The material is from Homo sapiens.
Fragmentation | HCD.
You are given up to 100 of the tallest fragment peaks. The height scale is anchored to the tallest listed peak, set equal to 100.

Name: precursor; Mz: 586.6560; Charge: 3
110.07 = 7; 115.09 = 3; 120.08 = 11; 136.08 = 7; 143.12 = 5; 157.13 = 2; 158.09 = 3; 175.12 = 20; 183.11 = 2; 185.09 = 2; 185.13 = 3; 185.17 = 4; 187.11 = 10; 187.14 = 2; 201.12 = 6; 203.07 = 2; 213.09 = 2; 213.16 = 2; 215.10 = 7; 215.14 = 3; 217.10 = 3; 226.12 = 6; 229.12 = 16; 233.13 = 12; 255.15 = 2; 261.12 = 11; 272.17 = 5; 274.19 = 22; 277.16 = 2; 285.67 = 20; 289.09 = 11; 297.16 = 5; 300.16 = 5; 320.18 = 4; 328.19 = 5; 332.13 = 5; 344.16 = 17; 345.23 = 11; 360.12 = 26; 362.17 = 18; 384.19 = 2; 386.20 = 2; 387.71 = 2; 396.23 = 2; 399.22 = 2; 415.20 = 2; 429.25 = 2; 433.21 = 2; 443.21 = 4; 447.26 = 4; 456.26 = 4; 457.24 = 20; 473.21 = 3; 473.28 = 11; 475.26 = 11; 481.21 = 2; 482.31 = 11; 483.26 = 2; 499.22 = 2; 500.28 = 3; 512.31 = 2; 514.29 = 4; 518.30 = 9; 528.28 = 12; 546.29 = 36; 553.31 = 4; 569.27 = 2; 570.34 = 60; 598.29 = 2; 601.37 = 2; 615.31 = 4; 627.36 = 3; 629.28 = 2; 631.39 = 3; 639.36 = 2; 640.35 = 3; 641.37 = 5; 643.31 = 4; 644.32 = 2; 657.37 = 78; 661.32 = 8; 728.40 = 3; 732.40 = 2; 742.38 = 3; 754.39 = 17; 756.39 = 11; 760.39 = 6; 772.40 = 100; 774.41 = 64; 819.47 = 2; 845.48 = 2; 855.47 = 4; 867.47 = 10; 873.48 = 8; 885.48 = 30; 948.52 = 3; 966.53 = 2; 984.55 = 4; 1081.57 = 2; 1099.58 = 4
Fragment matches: [(136.08, "imm. Y"), (157.13, "internal LA-CO"), (158.09, "y1-NH3+"), (175.12, "y1+"), (185.09, "internal SP"), (185.13, "internal LA"), (185.17, "internal VL-CO"), (187.11, "internal DV-CO"), (187.14, "internal TL-CO"), (201.12, "internal ID-CO"), (203.07, "internal DS"), (213.16, "internal VL"), (215.10, "internal DV"), (215.14, "internal TL"), (226.12, "internal PQ"), (229.12, "internal ID"), (233.13, "a2+"), (261.12, "b2+"), (274.19, "y2+"), (277.16, "y5-NH3++"), (285.67, "y5++"), (297.16, "internal PQA"), (300.16, "internal AID"), (320.18, "y6-H2O++"), (328.19, "internal IDV"), (344.16, "b3-H2O+"), (345.23, "y3+"), (362.17, "b3+"), (384.19, "internal SPQA"), (396.23, "internal PQAV"), (399.22, "internal AIDV"), (443.21, "internal DVLD"), (447.26, "a4+"), (456.26, "y4-NH3+"), (457.24, "b4-H2O+"), (473.28, "y4+"), (475.26, "b4+"), (518.30, "a5+"), (528.28, "b5-H2O+"), (546.29, "b5+"), (553.31, "y5-NH3+"), (570.34, "y5+"), (639.36, "y6-H2O+"), (640.35, "y6-NH3+"), (641.37, "b6-H2O+"), (657.37, "y6+"), (754.39, "y7-H2O+"), (756.39, "b7-H2O+"), (772.40, "y7+"), (774.41, "b7+"), (845.48, "a8+"), (855.47, "b8-H2O+"), (867.47, "y8-H2O+"), (873.48, "b8+"), (885.48, "y8+"), (966.53, "y9-H2O+"), (984.55, "y9+"), (1081.57, "y10-H2O+"), (1099.58, "y10+")]
Likeliest peptide: PYTLAIDVLDSPQAVR (firm)
Matched intensity: 82% | Bonds covered: 14 of 15 | Taxon: Homo sapiens | Order taken from the database: P1-Y2